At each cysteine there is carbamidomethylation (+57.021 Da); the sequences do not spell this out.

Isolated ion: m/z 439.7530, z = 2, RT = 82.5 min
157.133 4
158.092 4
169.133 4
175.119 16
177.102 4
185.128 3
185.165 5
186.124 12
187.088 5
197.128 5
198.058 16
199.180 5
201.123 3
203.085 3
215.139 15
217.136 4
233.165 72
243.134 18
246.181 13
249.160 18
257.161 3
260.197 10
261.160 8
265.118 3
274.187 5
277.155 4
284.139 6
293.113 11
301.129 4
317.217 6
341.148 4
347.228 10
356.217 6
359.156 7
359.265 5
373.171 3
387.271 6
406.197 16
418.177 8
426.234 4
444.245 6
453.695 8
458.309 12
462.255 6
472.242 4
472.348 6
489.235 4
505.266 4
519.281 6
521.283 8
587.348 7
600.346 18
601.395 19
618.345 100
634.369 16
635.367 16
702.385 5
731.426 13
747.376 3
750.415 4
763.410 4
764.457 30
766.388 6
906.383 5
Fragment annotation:
618.345	y6
233.165	a2
731.426	y7
347.228	y3
260.197	y2
261.160	b2
359.156	internal GVDS
462.255	y4
444.245	y4-H2O
Leading candidate: FIGVDSLK
Assignment confidence: almost certain, 99%
Error: +0.6 ppm; Explained intensity: 35%; Bond coverage: 5 of 7; Protein: Amidophosphoribosyltransferase (purF, O67236); Residues: 419-426; Organism: Aquifex aeolicus; Observed mass: 877.491 Da; Stretches of unproven order: G3-V4, L7-K8
Apparently also in the isolation window: LELAQFR/2 at m/z 438.75, with y1 175.119, b2 243.134, b3 356.217, y4 521.283, y5 634.369, b6 702.385, y6 763.410

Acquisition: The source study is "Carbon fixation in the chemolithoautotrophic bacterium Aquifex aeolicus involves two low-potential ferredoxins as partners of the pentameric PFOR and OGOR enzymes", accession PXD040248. Biological source: Aquifex aeolicus. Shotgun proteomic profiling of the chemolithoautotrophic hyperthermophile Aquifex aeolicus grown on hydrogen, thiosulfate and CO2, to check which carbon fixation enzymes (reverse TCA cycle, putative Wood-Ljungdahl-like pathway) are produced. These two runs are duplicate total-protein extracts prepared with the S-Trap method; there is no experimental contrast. Peptides were generated by digestion with trypsin. Fragmentation: HCD; instrument: Q Exactive.